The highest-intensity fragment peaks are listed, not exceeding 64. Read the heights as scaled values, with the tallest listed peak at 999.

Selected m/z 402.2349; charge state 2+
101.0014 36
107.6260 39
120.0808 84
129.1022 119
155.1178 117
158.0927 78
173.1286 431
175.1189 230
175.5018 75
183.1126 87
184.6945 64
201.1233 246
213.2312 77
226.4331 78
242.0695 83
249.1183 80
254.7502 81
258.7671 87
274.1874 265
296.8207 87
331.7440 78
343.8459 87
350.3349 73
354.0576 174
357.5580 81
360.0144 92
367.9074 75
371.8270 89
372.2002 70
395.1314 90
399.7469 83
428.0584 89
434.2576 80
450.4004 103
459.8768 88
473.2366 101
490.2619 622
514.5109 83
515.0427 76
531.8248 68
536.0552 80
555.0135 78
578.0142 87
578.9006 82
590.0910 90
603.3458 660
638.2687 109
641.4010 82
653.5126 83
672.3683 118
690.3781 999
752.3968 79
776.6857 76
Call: LSLSEVR
Conf.: confident, 99%
Other candidates: nothing close
Modifications: none
Molecular formula: C34H62N10O12
Calculated monoisotopic mass: 802.4549 Da
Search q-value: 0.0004
Taxon: Chlamydomonas reinhardtii
Order taken from the database: S4-E5
Annotated peaks: 175.12 y(1) | 274.19 y(2) | 490.26 y(4) | 603.35 y(5) | 690.38 y(6) | 201.12 b(2) | 158.09 y(1)-NH3 | 473.24 y(4)-NH3 | 672.37 y(6)-H2O | 183.11 b(2)-H2O | 173.13 a(2)

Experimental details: Sample species: Chlamydomonas reinhardtii. Conditions of this sample: material: soluble secretome of mating gametes; extract: SDS-PAGE gel slice, tryptic digest. The proteins had been digested by trypsin. MS used: Orbitrap Fusion.